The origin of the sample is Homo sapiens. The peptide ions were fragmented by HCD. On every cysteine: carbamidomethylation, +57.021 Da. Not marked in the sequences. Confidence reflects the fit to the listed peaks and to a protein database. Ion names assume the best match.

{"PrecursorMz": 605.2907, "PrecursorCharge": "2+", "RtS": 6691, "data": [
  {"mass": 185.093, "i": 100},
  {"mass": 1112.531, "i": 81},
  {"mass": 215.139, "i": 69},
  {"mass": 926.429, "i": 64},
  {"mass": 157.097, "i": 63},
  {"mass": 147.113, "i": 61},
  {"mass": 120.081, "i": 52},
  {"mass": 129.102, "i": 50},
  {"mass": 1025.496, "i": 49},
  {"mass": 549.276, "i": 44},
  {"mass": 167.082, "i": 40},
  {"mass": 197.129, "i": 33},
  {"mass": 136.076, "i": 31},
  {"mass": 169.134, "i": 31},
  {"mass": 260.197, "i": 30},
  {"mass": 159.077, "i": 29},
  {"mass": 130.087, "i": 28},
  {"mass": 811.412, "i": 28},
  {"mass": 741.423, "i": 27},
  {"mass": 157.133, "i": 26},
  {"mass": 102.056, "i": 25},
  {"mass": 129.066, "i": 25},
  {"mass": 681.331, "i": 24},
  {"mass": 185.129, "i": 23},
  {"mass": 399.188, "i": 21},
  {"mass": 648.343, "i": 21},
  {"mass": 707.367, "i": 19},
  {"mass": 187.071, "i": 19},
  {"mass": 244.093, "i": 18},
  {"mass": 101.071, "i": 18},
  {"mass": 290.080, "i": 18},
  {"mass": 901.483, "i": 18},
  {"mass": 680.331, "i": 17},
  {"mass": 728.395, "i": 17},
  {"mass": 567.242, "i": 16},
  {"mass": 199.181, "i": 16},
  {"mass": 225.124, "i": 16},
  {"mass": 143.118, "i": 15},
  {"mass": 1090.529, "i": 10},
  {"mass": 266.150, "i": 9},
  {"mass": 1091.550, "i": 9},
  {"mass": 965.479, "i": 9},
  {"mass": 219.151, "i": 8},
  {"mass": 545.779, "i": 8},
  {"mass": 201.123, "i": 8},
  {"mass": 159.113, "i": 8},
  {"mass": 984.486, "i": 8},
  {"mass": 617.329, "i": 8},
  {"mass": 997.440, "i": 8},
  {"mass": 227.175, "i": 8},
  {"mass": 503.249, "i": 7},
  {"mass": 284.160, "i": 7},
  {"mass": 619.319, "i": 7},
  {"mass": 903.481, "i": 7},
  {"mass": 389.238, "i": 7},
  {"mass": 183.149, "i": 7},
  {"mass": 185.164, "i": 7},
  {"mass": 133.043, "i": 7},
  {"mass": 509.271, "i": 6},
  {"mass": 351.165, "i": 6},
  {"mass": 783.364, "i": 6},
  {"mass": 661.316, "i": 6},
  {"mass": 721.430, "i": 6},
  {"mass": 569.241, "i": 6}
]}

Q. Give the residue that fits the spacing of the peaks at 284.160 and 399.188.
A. The match is aspartate (D): gap 115.028, residue mass 115.027.

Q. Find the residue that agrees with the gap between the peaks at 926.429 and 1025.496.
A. The step is 99.067; valine (V) has residue mass 99.068 and matches it.

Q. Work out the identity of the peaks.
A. 147.113 [y(1) +K]; 260.197 [y(2) +L]; 389.238 [y(3) +Q(deam)]; 549.276 [y(4) +C]; 648.343 [y(5) +V]; 811.412 [y(6) +Y]; 926.429 [y(7) +D]; 1025.496 [y(8) +V]; 1112.531 [y(9) +S]; 185.093 [b(2) +PS]; 284.160 [b(3) +V]; 399.188 [b(4) +D]; 661.316 [b(6) +YV]; 129.102 [y(1)-H2O]; 130.087 [y(1)-NH3]; 167.082 [b(2)-H2O]; 266.150 [b(3)-H2O]; 157.097 [a(2)]; 290.080 [internal CQ(deam)]; 133.043 [immonium C(cam)]; 136.076 [immonium Y]

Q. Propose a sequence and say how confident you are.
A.
1) PSVDYVCQ(deam)LK: 99%

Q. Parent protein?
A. Glutathione S-transferase LANCL1 (LANCL1, O43813), residues 246 to 255.